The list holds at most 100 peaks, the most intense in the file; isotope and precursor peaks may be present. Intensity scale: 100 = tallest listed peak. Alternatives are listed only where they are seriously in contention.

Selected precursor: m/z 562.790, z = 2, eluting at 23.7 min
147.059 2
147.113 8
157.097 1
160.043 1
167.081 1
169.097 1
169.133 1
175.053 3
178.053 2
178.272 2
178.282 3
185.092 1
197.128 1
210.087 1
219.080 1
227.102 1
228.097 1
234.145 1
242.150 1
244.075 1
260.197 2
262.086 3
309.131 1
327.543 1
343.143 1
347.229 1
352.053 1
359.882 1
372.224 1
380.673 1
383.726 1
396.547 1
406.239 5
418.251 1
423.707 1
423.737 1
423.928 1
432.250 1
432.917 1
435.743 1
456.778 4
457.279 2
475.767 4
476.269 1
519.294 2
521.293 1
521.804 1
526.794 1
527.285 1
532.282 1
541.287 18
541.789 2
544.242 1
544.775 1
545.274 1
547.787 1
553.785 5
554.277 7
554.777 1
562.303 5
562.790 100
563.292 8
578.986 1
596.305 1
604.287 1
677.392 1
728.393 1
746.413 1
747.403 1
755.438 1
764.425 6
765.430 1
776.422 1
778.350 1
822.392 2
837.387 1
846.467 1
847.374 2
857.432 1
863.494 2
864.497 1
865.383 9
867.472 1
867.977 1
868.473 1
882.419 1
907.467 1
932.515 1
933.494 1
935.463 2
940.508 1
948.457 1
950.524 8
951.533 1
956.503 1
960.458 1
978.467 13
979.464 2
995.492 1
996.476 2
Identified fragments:
562.790 p++
978.467 b9
865.383 b8
147.113 y1
950.524 y9
563.292 p++ isotope
554.277 p-NH3++
764.425 y7
553.785 p-H2O++
475.767 y9++
175.053 b1
262.086 b2
863.494 y8
260.197 y2
847.374 b8-H2O
147.059 a1
979.464 b9 isotope
778.350 b7
521.293 y5
747.403 y7-NH3
837.387 a8
244.075 b2-H2O
423.737 y8-NH3++
343.143 b3-H2O
933.494 y9-NH3
347.229 y3
932.515 y9-H2O
432.250 y8++
960.458 b9-H2O
677.392 y6
846.467 y8-NH3
476.269 y9++ isotope
554.777 p-NH3++ isotope
604.287 b5
746.413 y7-H2O
951.533 y9 isotope
864.497 y8 isotope
765.430 y7 isotope
380.673 b7-H2O++
Candidates, best first:
  [Carbamyl]-MSVSRSSSLK 90%
Calculated monoisotopic mass: 1123.5656 Da
Bonds covered: 8 of 9
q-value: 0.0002
Protein match: Protein FAM83D (FAM83D, Q9H4H8)
Location: 467-476
Taxon: Homo sapiens
Observed mass: 1123.565 Da
Order not shown by the fragments: none

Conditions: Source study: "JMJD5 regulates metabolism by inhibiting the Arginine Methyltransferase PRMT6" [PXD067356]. The study covers Homo sapiens and Mus musculus. Recorded for this sample: genotype: JMJD5 wild type. Proteolytic enzyme: trypsin. Measured on Orbitrap Fusion Lumos (HCD).